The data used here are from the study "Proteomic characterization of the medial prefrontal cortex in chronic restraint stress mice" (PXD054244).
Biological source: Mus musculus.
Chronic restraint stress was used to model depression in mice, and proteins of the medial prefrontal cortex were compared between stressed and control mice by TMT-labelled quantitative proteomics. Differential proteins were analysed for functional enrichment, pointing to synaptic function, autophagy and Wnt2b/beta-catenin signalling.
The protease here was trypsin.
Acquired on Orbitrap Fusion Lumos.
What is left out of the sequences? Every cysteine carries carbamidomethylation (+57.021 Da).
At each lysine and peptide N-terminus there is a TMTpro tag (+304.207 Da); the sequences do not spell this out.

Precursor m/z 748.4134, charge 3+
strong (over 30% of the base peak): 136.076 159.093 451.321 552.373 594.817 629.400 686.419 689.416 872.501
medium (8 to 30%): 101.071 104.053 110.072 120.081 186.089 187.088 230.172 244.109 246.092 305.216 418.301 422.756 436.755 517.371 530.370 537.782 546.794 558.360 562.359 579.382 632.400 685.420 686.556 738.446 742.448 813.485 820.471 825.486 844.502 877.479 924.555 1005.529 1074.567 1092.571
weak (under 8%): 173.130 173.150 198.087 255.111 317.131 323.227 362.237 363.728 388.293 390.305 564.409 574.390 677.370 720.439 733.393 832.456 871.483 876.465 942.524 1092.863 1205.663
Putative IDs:
- GPVAGWMNALEAYQK - 99%
Modified residues: only the fixed ones
Formula: C90[13C]14H161N21[15N]4O27S
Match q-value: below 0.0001
Source protein: Cytosolic non-specific dipeptidase (Cndp2, Q9D1A2)
Protein positions: 135-149
Organism: Mus musculus
Observed mass: 2242.218 Da
Fragment ions: y_1 = 451.321, y_2 = 579.382, y_3 = 742.448, y_4 = 813.485, y_5 = 942.524, b_1 = 362.237, b_3 = 558.360, b_4 = 629.400, b_5 = 686.419, b_6 = 872.501, y_2-NH3 = 562.359, y_9-H2O²⁺ = 677.370, a_3 = 530.370, a_6 = 844.502, NA internal = 186.089, GW internal = 244.109, MN internal = 246.092, MNA internal = 317.131, immonium Q = 101.071, immonium M = 104.053, immonium Y = 136.076, immonium W = 159.093, whole tag = 305.216